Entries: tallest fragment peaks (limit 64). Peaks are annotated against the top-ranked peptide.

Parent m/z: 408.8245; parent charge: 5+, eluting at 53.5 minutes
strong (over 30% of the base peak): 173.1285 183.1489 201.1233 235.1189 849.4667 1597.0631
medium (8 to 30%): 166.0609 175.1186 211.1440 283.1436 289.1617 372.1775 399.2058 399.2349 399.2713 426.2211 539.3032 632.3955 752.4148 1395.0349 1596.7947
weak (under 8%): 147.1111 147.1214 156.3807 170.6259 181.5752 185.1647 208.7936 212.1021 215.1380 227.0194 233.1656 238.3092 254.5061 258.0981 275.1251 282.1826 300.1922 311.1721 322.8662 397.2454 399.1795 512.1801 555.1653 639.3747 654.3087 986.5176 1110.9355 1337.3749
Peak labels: y7 at 849.47, a2 at 173.13, int PH at 235.12, b2 at 201.12, int PI-CO at 183.15, y4 at 539.30, y3 at 426.22, y1 at 175.12, y6 at 752.41, int PHH at 372.18, int PI at 211.14, y2 at 289.16, y8 at 986.52, int HH at 275.13, b3 at 300.19, b3-H2O at 282.18, b4 at 397.25, int PNV at 311.17, int PN at 212.10
Putative peptide: SLVPIFYPHHPNVLHNR (0.99)
Chemical formula: C96H142N28O22; Monoisotopic mass: 2039.0853 Da; Share of listed intensity explained: 64%; Bond coverage: 10 of 16; Species: Schistosoma mansoni

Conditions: Material from Schistosoma mansoni was analysed. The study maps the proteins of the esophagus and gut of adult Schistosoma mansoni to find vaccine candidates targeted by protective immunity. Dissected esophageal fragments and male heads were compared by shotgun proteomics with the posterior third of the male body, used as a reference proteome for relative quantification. Adult worms perfused from mice at 45 days, fixed in RNAlater, microdissected; sonicated, RapiGest denaturation, reduction/alkylation, trypsin digestion; nano-LC-MS/MS DDA on Q Exactive HF, Orbitrap Fusion (CID/HCD) or Q Exactive (geLC). Sample conditions: material: esophageal fragment; time: adult, 45 days after mouse infection. The protease used was trypsin.